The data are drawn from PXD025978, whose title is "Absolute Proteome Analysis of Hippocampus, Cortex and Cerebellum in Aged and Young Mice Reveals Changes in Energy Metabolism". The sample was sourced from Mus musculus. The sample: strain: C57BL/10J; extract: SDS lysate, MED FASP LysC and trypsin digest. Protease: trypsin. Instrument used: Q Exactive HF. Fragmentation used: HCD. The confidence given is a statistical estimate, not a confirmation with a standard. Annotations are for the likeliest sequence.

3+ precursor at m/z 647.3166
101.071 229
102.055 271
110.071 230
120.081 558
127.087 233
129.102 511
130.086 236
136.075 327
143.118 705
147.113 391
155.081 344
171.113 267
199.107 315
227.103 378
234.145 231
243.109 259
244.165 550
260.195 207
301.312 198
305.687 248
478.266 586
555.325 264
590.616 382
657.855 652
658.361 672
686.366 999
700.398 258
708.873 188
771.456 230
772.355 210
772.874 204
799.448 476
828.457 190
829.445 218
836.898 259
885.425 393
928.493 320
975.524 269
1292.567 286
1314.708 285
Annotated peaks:
Q immonium 101.071
E immonium 102.055
F immonium 120.081
y1-H2O+ 129.102
y1-NH3+ 130.086
Y immonium 136.075
a2+ 143.118
y1+ 147.113
b2+ 171.113
y2+ 234.145
y4+ 478.266
y14+++ 590.616
y13++ 836.898
y14++ 885.425
Top hit: AVPEQFRDMPYQPFSK
ID confidence: 90%
Chemical formula: C89H130N22O25S; Theoretical neutral mass: 1938.9298 Da; Precursor error: -1.0 ppm; Explained intensity: 38%; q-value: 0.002; Observed mass: 1938.928 Da; Termini: one end was not made by the enzyme; Order not fixed by the main ion series: A1-V2, E4-Q12, P13-F14